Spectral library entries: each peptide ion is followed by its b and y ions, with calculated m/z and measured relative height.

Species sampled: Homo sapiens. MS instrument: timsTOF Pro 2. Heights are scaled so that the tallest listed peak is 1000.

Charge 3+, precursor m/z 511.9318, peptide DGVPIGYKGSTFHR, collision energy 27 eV
526.767 [638] [y9 2+]
583.309 [543] [y10 2+]
631.836 [1000] [y11 2+]
647.326 [507] [y5]
681.370 [522] [y12 2+]
704.347 [152] [y6]
995.506 [167] [y8]
1052.527 [341] [y9]

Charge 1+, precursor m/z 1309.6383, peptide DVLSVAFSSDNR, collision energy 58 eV
289.162 [1000] [y2]
328.187 [829] [b3]
578.253 [710] [y5]
585.324 [763] [b6]
725.321 [790] [y6]
895.427 [276] [y8]
1194.611 [737] [y11]

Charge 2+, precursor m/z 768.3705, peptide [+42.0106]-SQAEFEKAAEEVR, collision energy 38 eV
258.108 [473] [b2]
274.187 [296] [y2]
329.146 [503] [b3]
403.230 [408] [y3]
458.188 [698] [b4]
532.273 [444] [y4]
603.310 [941] [y5]
605.257 [243] [b5]
674.347 [1000] [y6]
734.299 [343] [b6]
802.442 [787] [y7]
931.484 [852] [y8]
933.431 [278] [b8]
1004.468 [59] [b9]
1078.553 [491] [y9]
1133.511 [201] [b10]
1207.595 [325] [y10]
1262.554 [343] [b11]
1278.632 [148] [y11]